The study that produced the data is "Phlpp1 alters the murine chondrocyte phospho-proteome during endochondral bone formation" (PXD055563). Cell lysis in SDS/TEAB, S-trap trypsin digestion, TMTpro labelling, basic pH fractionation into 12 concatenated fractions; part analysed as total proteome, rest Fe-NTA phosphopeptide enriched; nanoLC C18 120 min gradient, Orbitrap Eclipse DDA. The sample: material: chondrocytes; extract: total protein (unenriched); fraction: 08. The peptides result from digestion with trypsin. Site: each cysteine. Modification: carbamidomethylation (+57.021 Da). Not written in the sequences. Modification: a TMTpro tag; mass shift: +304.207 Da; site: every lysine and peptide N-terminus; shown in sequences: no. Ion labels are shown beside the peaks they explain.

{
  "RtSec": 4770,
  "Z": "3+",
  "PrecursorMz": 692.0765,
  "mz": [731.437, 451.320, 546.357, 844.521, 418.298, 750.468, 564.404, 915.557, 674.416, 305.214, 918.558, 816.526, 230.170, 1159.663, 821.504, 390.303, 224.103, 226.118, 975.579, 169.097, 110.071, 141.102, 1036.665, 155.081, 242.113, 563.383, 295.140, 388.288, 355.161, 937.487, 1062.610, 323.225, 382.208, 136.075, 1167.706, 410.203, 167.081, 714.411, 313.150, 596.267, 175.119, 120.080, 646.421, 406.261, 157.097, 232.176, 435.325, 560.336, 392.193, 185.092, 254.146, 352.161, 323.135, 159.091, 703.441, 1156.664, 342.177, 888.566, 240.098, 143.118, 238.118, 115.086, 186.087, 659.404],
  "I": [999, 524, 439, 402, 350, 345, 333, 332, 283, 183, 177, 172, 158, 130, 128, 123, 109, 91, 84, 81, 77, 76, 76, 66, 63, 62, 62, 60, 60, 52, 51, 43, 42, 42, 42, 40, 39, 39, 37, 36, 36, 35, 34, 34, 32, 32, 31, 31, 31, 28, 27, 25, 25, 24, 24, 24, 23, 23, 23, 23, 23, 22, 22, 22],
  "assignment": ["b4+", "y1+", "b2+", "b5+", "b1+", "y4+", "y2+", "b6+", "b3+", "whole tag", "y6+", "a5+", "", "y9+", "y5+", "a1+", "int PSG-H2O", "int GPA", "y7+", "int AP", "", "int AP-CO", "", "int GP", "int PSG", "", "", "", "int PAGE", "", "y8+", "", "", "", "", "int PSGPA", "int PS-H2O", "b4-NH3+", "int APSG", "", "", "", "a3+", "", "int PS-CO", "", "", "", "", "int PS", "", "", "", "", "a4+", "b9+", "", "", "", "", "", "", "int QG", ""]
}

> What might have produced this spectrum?
LQQGIAPSGPAGELK (confidence 0.99)